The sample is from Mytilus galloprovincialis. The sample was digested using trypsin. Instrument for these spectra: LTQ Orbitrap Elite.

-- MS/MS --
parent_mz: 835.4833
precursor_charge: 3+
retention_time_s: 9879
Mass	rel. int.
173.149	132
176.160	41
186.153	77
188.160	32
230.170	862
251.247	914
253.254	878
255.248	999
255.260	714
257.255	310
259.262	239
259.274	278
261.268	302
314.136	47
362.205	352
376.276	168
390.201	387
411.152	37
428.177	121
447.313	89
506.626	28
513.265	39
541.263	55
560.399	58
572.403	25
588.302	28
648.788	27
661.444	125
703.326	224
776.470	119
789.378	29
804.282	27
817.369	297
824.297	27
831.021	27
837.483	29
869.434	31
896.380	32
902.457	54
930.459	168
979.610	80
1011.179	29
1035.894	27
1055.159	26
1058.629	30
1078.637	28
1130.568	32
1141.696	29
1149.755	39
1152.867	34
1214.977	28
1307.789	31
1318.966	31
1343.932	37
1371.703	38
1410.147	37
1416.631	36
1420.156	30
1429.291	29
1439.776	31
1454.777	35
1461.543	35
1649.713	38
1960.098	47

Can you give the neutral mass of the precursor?
With 1.00728 as the proton mass, (m/z − 1.00728) × 3 = 2503.428 Da.

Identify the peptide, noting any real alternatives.
(+229.16)-C(+57.02)PTDNILSQIK(+229.16)DTLAK(+229.16)
Estimated confidence: 99%

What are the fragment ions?
  230.170 whole tag
  314.136 int(PTD)
  362.205 a1+
  376.276 y1+
  390.201 b1+
  428.177 int(PTDN)
  447.313 y2+
  541.263 int(PTDNI)
  560.399 y3+
  588.302 b3+
  661.444 y4+
  703.326 b4+
  776.470 y5+
  789.378 a5+
  817.369 b5+
  902.457 a6+
  930.459 b6+
  1130.568 b8+
  1371.703 b10+

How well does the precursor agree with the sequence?
The expected m/z is 835.4836, making the error -0.3 ppm.